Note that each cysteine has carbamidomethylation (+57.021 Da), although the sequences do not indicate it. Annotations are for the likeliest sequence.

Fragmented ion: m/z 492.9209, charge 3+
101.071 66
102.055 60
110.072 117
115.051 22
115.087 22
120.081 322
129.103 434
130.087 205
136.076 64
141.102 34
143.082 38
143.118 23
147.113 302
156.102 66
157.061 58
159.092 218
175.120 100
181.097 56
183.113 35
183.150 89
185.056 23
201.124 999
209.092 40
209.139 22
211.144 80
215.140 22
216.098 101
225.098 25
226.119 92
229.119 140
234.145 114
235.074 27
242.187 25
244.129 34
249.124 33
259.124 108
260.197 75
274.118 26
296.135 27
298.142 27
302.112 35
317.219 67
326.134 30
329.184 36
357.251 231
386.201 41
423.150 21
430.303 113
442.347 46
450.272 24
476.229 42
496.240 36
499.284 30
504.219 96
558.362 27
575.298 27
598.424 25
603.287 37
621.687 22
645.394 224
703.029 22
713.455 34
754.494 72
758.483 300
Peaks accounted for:
- 147.113: y1 +K
- 260.197: y2 +L
- 357.251: y3 +P
- 598.424: y5 +KL
- 713.455: y6 +D
- 450.272: y7(2+) +W
- 235.074: b2 +M[+15.9949]S
- 504.219: b8(2+)
- 129.103: y1-H2O
- 130.087: y1-NH3
- 242.187: y2-H2O
- 159.092: immonium W
Candidate sequences:
1. M[+15.9949]SDLDWDKLPLK [99%]
Modified residues: oxidation on M1 | Mass error: +5.3 ppm | Share of listed intensity explained: 28% | Backbone bonds with an ion: 8 of 11 | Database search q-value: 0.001 | From protein: Uncharacterized protein (HMPREF9195_00473, A0AA87TFP1) | Location: 187-198 | Order not shown by the fragments: M1-S2, D3-D5

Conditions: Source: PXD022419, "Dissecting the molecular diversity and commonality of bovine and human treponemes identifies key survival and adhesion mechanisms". The sample: organism: Treponema sp. T19; material: cell pellet. Peptides were produced with trypsin as the protease. Acquired on Q Exactive.